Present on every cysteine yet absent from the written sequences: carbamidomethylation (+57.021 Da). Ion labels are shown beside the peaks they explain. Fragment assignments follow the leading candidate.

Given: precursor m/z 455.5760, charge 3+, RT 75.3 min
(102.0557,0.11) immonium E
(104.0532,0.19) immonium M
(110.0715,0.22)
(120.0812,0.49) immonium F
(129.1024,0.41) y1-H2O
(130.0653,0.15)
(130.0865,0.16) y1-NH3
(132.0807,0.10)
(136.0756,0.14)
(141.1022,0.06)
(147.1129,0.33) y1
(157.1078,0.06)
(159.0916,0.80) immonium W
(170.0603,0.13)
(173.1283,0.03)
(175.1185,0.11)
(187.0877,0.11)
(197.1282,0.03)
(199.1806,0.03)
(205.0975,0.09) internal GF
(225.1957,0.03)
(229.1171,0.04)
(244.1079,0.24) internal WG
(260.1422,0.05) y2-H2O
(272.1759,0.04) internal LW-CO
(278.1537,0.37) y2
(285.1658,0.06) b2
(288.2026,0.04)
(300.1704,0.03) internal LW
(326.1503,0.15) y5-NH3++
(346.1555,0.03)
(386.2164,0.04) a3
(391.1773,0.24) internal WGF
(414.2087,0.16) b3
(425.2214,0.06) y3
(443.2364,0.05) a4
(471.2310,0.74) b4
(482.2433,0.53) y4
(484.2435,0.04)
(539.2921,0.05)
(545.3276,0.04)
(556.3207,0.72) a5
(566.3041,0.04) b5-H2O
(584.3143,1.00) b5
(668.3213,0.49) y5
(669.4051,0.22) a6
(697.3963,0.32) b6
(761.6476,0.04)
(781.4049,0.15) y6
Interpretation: RQEGLLWGFMK [0.99]
Formula: C63H97N17O15S; Theoretical neutral mass: 1363.7071 Da; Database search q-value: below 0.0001; Protein match: HEAT repeat domain-containing protein (MXAN_7309, Q1CW01); Position in protein: 133-143; Organism: Myxococcus xanthus; Neutral mass: 1363.706 Da; Order not fixed by the main ion series: R1-Q2

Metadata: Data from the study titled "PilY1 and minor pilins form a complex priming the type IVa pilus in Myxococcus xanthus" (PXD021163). The analysed material came from Myxococcus xanthus DK 1622. The sample: strain: DK1622 derivative. Digestion protease: trypsin. Spectra from Q Exactive.